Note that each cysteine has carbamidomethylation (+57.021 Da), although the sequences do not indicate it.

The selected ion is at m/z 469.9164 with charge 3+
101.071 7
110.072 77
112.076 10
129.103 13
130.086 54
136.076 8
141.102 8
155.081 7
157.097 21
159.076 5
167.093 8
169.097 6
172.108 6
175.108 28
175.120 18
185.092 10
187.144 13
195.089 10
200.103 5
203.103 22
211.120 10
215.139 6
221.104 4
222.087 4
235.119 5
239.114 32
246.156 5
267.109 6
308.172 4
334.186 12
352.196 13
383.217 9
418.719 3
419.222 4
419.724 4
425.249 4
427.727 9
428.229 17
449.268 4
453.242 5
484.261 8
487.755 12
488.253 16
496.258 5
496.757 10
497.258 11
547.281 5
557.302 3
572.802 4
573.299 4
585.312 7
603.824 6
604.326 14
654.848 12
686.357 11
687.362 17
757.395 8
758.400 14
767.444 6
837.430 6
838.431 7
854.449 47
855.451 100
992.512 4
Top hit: TTITHPATTTHAR
Confidence in the match: 0.99
Alternatives: nothing close
Chemical formula: C59H98N20O20; Calculated mass: 1406.7266 Da; Error: +0.5 ppm; Explained intensity: 36%; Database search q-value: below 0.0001; Protein match: O-succinylhomoserine sulfhydrylase (metZ, A0AAW3N9B1); Protein positions: 346-358; Measured neutral mass: 1406.727 Da
Ion assignments: 110.07 -> Imm-H; 854.45 -> y(8); 175.11 -> a(2); 203.10 -> b(2); 175.12 -> y(1); 352.20 -> ITH internal; 334.19 -> ITH-H2O internal; 686.36 -> y(6); 185.09 -> b(2)-H2O; 427.73 -> y(8)²⁺; 383.22 -> y(3); 484.26 -> y(4); 757.40 -> y(7); 585.31 -> y(5); 837.43 -> y(8)-NH3; 496.26 -> y(9)²⁺; 453.24 -> TITH internal; 246.16 -> y(2); 418.72 -> y(8)-H2O²⁺

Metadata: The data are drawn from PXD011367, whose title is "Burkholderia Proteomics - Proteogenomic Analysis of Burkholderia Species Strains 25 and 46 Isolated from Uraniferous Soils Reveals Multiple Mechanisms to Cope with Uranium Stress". Taxon: Burkholderia sp. H5.7(2011). Sample conditions: strain: SRS-46; genome: SAMN08567954; material: cells; treatment: untreated (no uranium); dose: 0 µM uranium; time: 1 day; medium: 4 M medium with 0.04% yeast extract. The digestion used trypsin. Measurements were performed with Q Exactive as the instrument.